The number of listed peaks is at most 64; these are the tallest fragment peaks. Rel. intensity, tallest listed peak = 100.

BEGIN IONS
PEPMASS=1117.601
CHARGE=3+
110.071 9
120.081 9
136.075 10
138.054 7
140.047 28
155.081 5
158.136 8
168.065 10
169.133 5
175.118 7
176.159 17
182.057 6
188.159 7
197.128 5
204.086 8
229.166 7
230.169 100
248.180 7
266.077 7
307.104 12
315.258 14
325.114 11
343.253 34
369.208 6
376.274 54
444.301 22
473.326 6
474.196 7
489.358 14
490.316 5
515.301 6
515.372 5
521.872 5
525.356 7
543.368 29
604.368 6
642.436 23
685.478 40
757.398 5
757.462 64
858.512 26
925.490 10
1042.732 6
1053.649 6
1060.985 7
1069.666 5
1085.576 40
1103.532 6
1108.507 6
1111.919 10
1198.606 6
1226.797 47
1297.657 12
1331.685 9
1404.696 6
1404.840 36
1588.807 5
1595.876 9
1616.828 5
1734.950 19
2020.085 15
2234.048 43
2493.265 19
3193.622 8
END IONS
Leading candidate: [TMT6plex]-LTVVDTPGFGDAVDNTDC[Carbamidomethyl]W[Oxidation]K[TMT6plex]PVIK[TMT6plex]
Reliability: fairly high
Calculated mass: 3349.7837 Da
Protein's organism: Nematostella vectensis
Order not fixed by the main ion series: G8-D11, A12-V13, N15-D17, C18-W19, P21-V22
Explained peaks:
120.08  F immonium
155.08  int. PG
169.13  int. PV-CO
197.13  int. PV
230.17  cleaved tag
315.26  a1
343.25  b1
376.27  y1
444.30  b2
474.20  int. PGFGD
489.36  y2
515.37  a3
521.87  y5²⁺
525.36  b3-H2O
543.37  b3
642.44  b4
685.48  y4
757.46  b5
858.51  b6
925.49  y11²⁺
1042.73  y5
1111.92  parent-NH3³⁺
1198.61  y17²⁺
1297.66  y19²⁺
1331.69  b11
1404.70  y21²⁺
1404.84  y7
1616.83  b14
1734.95  y10
2020.09  y13
2493.27  y18

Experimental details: In terms of species, the sample is from Nematostella vectensis. Experimental condition: material: decellularized mesoglea (extracellular matrix). Protein cleavage by trypsin. Acquired on Q Exactive.